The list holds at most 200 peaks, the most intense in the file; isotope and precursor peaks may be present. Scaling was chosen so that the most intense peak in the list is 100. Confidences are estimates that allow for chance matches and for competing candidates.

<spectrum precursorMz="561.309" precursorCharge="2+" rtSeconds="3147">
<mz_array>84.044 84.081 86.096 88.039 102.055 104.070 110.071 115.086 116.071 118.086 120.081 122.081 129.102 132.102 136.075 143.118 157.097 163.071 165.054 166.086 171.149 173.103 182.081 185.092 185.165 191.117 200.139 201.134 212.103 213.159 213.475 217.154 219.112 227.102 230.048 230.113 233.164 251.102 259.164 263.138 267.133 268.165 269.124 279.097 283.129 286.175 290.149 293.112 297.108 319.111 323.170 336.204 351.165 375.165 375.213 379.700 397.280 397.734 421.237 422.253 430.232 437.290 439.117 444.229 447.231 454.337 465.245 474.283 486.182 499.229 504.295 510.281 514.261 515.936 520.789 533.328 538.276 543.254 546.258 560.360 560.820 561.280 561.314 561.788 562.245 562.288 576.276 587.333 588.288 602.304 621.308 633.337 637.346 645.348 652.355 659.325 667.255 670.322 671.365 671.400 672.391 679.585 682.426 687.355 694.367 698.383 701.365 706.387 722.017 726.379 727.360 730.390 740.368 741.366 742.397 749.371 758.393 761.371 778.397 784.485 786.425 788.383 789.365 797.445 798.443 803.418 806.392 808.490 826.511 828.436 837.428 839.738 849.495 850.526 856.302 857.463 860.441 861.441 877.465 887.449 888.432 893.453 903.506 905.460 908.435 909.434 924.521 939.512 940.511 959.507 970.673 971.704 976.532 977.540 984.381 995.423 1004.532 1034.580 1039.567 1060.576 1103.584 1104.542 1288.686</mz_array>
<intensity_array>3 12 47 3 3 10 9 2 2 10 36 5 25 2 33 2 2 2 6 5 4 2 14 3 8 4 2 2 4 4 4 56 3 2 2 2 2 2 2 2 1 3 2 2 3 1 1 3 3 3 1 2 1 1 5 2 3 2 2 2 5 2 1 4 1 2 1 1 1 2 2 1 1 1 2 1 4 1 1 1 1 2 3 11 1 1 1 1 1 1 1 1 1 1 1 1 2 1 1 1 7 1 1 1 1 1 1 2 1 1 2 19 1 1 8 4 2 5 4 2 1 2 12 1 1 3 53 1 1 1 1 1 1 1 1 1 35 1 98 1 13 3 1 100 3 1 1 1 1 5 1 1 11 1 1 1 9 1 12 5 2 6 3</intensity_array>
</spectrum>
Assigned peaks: b8 (905.460) | a8 (877.465) | y2 (217.154) | b7 (806.392) | imm. F (120.081) | imm. Y (136.075) | internal-GV-CO (129.102) | b8-NH3 (888.432) | b7-NH3 (789.365) | a9 (976.532) | y1 (118.086) | b9 (1004.532) | b3 (375.213) | a2 (191.117) | b4 (538.276) | a7 (778.397) | b6 (749.371) | internal-PN (212.103) | b8-H2O^2 (444.229) | b2 (219.112) | internal-GV (157.097) | internal-PNG (269.124) | b7-H2O (788.383) | b8-H2O (887.449) | internal-YPN (375.165) | a4 (510.281) | y8 (903.506) | a9 M+1 (977.540)
Candidate: FARYPNGVVV
Certainty: 99%
Molecular formula: C53H80N14O13
Monoisotopic mass: 1120.6029 Da
Bonds covered: 7 of 9
Measured neutral mass: 1120.603 Da
Residues whose order the peaks leave open: F1-A2, P5-N6

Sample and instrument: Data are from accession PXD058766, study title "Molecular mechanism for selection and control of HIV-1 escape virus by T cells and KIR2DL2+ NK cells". The study covers Homo sapiens and Human immunodeficiency virus 1. Experimental condition: strain: CD4.221-C*12:02; material: B lymphoblastoid cells; treatment: HIV-1 NL4-3 infection; genotype: virus wild type; time: 3 days post infection; extract: HLA class I peptides (W6/32 immunoprecipitation); fraction: odd fraction pool. These peptides were analyzed without prior protease digestion. Instrument used: Q Exactive HF.